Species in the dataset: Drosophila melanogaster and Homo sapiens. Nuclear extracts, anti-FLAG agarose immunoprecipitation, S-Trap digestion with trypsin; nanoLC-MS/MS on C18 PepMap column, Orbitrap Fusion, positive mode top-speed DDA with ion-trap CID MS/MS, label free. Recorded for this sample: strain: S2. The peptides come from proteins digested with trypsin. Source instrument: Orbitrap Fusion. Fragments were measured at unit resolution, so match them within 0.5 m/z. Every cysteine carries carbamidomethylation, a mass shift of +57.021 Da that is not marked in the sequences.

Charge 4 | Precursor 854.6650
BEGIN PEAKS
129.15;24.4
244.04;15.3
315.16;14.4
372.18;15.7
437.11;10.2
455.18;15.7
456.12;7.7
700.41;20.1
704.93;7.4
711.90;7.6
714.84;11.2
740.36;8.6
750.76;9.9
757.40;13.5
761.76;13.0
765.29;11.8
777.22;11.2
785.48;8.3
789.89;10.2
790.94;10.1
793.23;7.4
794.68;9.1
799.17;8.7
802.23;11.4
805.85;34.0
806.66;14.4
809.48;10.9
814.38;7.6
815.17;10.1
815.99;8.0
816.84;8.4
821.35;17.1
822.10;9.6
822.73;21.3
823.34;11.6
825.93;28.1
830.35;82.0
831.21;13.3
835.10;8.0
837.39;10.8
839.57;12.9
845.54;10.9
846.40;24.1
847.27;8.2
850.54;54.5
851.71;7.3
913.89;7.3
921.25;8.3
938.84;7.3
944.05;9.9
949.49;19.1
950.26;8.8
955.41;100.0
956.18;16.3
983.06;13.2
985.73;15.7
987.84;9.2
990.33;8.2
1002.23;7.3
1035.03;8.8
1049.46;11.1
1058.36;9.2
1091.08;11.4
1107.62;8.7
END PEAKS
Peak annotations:
prec-H2O^4+: 850.54
y1-H2O: 129.15
b18^2+: 846.40
y6: 700.41
y3: 372.18
y2: 244.04
y5^2+: 315.16
b18-H2O^2+: 837.39
b24-H2O^2+: 1107.62
y18^2+: 913.89
Suggested sequence: LTTGPNNAGAQSSSSCGTSGLPVSAQTALAEQQPK
Confidence in the match: 60%